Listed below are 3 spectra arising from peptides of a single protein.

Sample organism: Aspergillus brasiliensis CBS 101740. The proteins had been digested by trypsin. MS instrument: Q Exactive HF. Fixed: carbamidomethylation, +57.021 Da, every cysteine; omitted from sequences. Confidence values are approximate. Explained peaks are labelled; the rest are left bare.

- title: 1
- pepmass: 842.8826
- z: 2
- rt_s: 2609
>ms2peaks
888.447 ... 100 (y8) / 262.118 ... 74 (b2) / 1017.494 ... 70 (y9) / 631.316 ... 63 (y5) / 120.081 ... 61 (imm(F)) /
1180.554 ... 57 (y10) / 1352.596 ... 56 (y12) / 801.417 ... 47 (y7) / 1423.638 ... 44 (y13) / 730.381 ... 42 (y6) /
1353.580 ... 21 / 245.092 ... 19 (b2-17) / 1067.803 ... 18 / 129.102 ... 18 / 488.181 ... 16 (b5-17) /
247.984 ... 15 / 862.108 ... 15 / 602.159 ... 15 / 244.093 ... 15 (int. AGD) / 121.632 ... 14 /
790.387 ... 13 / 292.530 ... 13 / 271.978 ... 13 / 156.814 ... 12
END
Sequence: FNAGDYESAVAEQQR
How sure: very high
Also possible: nothing close

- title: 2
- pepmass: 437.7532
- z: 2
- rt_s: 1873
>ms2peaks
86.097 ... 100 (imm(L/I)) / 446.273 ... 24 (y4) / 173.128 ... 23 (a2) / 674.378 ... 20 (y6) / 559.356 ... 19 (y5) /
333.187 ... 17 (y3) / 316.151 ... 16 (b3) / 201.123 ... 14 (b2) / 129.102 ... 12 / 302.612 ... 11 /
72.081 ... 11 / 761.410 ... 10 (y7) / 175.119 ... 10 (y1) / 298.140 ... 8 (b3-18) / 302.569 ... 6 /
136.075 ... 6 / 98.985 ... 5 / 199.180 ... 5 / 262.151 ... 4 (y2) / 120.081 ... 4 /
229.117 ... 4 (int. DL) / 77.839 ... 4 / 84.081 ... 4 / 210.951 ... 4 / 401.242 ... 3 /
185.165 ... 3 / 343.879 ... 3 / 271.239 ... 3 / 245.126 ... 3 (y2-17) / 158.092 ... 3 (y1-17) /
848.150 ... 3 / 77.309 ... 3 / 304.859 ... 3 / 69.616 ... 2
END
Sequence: LSDLIASR
How sure: very high
Also possible: nothing close

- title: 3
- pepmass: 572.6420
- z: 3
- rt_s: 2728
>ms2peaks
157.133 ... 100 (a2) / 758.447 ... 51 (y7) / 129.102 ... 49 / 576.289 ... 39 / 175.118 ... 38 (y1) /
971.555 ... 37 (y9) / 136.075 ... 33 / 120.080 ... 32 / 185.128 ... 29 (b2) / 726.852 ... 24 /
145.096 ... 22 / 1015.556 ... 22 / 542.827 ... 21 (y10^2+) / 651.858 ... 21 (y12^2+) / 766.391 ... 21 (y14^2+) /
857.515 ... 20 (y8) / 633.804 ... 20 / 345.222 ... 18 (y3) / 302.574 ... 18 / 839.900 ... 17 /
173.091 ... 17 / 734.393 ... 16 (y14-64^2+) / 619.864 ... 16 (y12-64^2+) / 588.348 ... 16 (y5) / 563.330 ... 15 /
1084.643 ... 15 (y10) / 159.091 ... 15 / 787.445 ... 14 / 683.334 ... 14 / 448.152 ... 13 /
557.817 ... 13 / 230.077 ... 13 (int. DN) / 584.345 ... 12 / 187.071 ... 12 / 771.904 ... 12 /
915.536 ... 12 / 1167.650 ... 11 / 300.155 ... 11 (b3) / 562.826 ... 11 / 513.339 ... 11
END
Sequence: ALDNAM(+15.99)LNVGLKDVAR
How sure: very high
Also possible: nothing close

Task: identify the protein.
Alpha-1,4 glucan phosphorylase (ASPBRDRAFT_671154, A0A1L9UPZ3).

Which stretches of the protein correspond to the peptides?
ALDNAMLNVGLKDVAR (142-157), FNAGDYESAVAEQQR (310-324), LSDLIASR (545-552).

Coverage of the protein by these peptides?
Sequence coverage is 4% (39 of 881 residues).